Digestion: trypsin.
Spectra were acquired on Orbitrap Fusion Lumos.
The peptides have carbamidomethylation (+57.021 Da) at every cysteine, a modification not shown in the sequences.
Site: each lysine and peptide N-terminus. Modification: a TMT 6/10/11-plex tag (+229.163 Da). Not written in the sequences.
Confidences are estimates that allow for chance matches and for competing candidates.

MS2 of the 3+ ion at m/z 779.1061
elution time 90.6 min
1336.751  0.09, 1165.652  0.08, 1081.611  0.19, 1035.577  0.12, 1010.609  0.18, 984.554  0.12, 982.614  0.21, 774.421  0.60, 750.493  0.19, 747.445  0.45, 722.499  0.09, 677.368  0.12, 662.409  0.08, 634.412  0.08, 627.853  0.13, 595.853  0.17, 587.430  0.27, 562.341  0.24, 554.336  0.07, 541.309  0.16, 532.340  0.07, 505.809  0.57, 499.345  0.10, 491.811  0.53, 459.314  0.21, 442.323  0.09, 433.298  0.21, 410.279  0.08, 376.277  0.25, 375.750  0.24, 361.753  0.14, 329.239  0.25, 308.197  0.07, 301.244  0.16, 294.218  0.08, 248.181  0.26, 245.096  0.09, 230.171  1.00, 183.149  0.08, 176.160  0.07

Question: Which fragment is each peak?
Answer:
- y1, 376.277
- y2, 433.298
- y3, 562.341
- y4, 677.368
- y5, 774.421
- y7, 984.554
- y8, 1081.611
- y8^2, 541.309
- b1, 587.430
- b1^2, 294.218
- b2, 750.493
- b2^2, 375.750
- b4, 1010.609
- b4^2, 505.809
- b5^2, 554.336
- b6^2, 627.853
- a2, 722.499
- a4, 982.614
- internal PM(ox), 245.096
- internal PPL, 308.197
- cleaved tag, 230.171

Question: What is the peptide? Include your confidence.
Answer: KYPYPM(ox)PPLPDEGK (99%)